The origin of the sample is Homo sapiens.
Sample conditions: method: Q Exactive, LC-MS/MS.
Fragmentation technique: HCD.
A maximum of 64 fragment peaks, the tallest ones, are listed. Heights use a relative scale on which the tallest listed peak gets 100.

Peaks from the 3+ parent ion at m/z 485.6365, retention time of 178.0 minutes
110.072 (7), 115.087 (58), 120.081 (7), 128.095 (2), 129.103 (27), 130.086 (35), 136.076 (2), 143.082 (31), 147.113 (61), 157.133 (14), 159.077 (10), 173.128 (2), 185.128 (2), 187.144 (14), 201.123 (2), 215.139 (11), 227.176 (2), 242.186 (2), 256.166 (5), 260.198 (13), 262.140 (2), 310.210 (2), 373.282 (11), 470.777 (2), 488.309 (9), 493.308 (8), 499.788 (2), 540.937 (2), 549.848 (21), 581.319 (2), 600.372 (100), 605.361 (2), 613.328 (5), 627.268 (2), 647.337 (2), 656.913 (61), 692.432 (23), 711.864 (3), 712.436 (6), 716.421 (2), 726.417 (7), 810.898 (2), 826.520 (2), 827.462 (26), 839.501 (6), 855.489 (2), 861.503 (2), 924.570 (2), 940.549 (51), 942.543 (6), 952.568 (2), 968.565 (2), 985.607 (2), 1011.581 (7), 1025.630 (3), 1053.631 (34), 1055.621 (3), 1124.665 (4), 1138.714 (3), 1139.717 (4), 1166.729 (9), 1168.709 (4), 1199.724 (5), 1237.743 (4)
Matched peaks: {"115.087": "a2", "129.103": "y1-18", "130.086": "y1-17", "143.082": "b2", "147.113": "y1", "157.133": "int AI-28", "185.128": "int AI", "187.144": "y3^2", "215.139": "int IT", "227.176": "int IL", "242.186": "y2-18", "256.166": "b3", "260.198": "y2", "373.282": "y3", "488.309": "y4", "493.308": "y8^2", "549.848": "y9^2", "600.372": "y10^2", "656.913": "y11^2", "692.432": "y12^2", "716.421": "y6", "855.489": "y7-17", "985.607": "y8"}
Proposed sequence: AAITILRIDDLIK
Assignment confidence: 99%
Mods: none; Monoisotopic mass: 1453.8868 Da; Precursor mass error: +0.6 ppm; Intensity explained: 67%; Cleavages seen: 10 of 12; Source protein: T-complex protein 1 subunit alpha (TCP1, P17987); Precursor neutral mass: 1453.888 Da; Residues the ladder does not order: L6-R7, I8-D9